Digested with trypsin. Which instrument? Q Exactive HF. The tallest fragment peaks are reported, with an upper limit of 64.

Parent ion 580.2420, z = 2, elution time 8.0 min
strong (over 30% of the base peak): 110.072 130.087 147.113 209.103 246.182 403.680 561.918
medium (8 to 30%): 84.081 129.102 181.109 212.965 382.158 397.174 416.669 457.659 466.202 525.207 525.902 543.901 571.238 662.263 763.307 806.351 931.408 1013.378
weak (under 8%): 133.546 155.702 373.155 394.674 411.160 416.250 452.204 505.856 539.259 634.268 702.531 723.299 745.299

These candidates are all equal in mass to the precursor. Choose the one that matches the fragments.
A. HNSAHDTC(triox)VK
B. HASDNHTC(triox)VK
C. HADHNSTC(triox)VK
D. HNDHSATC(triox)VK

B. Number of matched b and y ions: 8 for A, 11 for B, 9 for C and 8 for D.

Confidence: 90%
Fragment assignments: 147.11 (y1); 246.18 (y2); 397.17 (y3); 209.10 (b2); 411.16 (b4); 525.21 (b5); 662.26 (b6); 763.31 (b7); 382.16 (b7^2); 457.66 (b8^2); 1013.38 (b9); 129.10 (y1-H2O); 130.09 (y1-NH3); 745.30 (b7-H2O); 373.16 (b7-H2O^2); 181.11 (a2); 634.27 (a6); 571.24 (p-H2O^2); 84.08 (imm(K-NH3)); 110.07 (imm(H))